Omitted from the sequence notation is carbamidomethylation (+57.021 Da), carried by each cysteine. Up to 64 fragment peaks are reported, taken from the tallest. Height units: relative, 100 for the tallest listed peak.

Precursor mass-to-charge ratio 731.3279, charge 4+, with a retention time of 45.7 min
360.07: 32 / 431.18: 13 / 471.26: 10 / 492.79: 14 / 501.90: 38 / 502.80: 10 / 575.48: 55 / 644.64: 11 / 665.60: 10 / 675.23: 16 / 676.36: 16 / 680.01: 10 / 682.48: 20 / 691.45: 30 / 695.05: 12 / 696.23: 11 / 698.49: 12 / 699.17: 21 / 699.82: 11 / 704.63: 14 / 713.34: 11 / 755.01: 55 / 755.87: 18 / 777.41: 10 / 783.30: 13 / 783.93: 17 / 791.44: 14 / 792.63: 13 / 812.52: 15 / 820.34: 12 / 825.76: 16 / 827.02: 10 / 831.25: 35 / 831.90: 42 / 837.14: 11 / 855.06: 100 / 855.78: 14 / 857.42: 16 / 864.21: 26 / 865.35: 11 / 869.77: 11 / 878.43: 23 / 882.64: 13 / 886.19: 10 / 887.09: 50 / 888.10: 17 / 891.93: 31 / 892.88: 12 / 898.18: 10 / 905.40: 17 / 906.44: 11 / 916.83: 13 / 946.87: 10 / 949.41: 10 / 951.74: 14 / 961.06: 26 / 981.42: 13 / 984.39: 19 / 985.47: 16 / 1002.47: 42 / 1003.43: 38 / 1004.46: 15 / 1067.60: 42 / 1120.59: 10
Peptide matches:
1. M(ox)GQAGSTISNS(fo)HAQPFDFPDDSQNAKK (prob. 20%)
2. (fo)-M(ox)GQAGSTISNSHAQPFDFPDDSQNAKK (prob. 15%)
3. M(ox)GQAGSTIS(fo)NSHAQPFDFPDDSQNAKK (prob. 15%)
4. M(ox)GQAGS(fo)TISNSHAQPFDFPDDSQNAKK (prob. 15%)
Precursor neutral mass: 2921.282 Da
What each peak is (first sequence): 675.23 y6+ | 905.40 y8+ | 1002.47 y9+ | 501.90 y9++ | 575.48 y10++ | 755.01 y13++ | 887.09 b17++ | 961.06 b18++ | 831.25 b9-H2O+ | 906.44 y8+ isotope

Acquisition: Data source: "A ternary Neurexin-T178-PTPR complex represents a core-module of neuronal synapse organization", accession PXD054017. The study's record names Mus musculus and Rattus norvegicus. The sample: material: brain membrane fraction; treatment: affinity purification with anti-NXPH3; method: Orbitrap Elite, CID top10. Digestion: trypsin. Fragmentation mode: CID. MS2 resolution: low (0.5 m/z tolerance).